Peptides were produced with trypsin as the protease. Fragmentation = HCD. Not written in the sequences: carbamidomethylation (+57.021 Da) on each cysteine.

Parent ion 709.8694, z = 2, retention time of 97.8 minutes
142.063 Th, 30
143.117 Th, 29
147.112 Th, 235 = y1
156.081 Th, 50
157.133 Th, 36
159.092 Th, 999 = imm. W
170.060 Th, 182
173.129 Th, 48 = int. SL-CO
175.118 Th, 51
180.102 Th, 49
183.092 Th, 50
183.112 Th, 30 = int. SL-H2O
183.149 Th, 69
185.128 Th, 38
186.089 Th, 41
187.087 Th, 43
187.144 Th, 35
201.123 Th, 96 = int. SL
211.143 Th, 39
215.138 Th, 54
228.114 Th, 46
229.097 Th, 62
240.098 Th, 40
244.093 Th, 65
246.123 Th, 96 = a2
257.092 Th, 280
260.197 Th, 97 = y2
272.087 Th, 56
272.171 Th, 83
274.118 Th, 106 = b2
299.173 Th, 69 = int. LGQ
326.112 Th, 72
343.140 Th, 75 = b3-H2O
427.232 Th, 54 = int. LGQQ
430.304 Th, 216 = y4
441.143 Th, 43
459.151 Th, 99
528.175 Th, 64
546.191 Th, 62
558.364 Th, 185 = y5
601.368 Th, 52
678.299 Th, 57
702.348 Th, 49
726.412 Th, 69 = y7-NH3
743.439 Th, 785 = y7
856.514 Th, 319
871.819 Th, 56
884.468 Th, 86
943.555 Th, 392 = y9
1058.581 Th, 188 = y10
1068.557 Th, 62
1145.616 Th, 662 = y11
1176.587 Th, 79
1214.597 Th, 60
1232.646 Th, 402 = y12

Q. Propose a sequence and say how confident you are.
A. WSSDSLGQQGLLK (high)

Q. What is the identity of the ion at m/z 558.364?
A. m/z 558.364 is y5: the last 5 residues (QGLLK), charge 1+.

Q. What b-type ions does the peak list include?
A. b2.